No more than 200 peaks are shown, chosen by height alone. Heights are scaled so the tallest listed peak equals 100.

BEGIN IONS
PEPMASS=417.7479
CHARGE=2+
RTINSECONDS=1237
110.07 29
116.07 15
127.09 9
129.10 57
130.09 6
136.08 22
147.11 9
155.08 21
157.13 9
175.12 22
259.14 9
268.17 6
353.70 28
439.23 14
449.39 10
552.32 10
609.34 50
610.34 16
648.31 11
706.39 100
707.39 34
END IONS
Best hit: KPGIYTR
ID confidence: 0.99
Modifications: none
Monoisotopic mass: 833.4759 Da
Precursor mass error: +6.4 ppm
Bonds covered: 5 of 6
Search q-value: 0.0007
Measured neutral mass: 833.481 Da
Assigned peaks:
127.09	PG-CO internal
136.08	imm(Y)
155.08	PG internal
175.12	y1
259.14	y2-NH3
268.17	PGI internal
353.70	y6++
439.23	y3
552.32	y4
609.34	y5
610.34	y5 isotope
706.39	y6
707.39	y6 isotope

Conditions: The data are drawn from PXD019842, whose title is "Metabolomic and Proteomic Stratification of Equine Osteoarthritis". The sample derives from Equus caballus. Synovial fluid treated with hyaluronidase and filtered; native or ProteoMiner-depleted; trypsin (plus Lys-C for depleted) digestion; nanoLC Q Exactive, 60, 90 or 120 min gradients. The proteins underwent trypsin digestion. Measured on Q Exactive.